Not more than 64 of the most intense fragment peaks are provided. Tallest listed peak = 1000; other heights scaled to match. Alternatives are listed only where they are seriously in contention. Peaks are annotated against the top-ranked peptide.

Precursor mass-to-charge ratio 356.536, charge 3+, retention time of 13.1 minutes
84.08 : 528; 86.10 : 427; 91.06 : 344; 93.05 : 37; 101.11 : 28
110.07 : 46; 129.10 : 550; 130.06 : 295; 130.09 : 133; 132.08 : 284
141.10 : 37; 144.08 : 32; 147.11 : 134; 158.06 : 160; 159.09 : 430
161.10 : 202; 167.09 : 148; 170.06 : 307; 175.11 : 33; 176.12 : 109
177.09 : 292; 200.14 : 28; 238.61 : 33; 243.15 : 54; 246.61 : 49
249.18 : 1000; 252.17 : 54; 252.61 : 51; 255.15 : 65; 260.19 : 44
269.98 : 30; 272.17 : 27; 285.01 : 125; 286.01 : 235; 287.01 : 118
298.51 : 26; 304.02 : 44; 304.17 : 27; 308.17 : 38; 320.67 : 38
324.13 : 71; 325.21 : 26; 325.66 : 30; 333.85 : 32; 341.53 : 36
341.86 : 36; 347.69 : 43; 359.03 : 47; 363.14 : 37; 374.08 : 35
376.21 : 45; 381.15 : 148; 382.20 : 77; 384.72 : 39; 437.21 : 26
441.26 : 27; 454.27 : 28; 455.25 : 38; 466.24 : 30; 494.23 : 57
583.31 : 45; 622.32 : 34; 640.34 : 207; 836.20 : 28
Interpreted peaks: immonium K-NH3 84.08, immonium L/I 86.10, immonium K 101.11, immonium H 110.07, y(1)-H2O+ 129.10, y(1)-NH3+ 130.09, y(1)+ 147.11, immonium W 159.09, b(4)++ 243.15, y(2)+ 260.19, a(2)+ 272.17, y(5)++ 320.67, GEH(+57.02)-H2O internal 363.14, y(6)-NH3++ 376.21, GEH(+57.02) internal 381.15, y(6)++ 384.72, EH(+57.02)I internal 437.21, y(7)++ 441.26, y(3)+ 454.27, GEH(+57.02)I internal 494.23, y(4)+ 583.31, y(5)-H2O+ 622.32, y(5)+ 640.34
Matches:
- WLKGEH(+57.02)IK	moderate, 75%
Observed mass: 1066.586 Da

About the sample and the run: Organism of origin: Nitrospira moscoviensis. Sample conditions: run type: fraction series; strain: M-1; genome: NZ_CP011801.1; material: cells; medium: NOB mineral salts medium with nitrite; setting: membrane bioreactor, steady state; extract: soluble protein fraction, high pH reversed-phase fractionated; fraction: high pH fraction 5. Proteolysis was carried out with trypsin. Source instrument: Q Exactive.